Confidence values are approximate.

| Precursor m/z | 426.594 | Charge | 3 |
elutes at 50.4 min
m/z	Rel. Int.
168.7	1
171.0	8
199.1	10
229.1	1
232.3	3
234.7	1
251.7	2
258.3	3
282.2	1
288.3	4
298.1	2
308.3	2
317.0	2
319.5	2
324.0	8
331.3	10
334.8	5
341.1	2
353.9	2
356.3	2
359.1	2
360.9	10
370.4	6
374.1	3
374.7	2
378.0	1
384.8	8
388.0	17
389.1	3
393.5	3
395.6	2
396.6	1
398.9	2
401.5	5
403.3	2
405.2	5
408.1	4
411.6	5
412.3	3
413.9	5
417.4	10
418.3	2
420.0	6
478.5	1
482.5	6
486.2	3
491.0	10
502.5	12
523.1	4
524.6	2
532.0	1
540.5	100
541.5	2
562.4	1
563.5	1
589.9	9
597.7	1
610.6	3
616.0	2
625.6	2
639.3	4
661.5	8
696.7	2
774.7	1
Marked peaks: a2 171.0; b2 199.1; b3 298.1; y3 331.3; y6++ 334.8; y10+++ 360.9; y7++ 370.4; y9++ 491.0; y10++ 540.5; y11++ 589.9
Plausible peptides:
#1 VVVQLASLHGVR [99%]
PTMs: none
Backbone bonds with an ion: 6 of 11
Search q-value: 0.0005
Source protein: Pleckstrin homology domain-containing family G member 4B (PLEKHG4B, Q96PX9)
Protein positions: 102-113
Measured neutral mass: 1276.760 Da

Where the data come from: Taxonomy: Homo sapiens. Recorded for this sample: strain: PC-3; material: cells; health: lung adenocarcinoma. Cleavage enzyme: trypsin. The mass spectrometer used was LTQ Orbitrap, with CID as the fragmentation method. Fragment masses are of low resolution, good to about 0.5 m/z.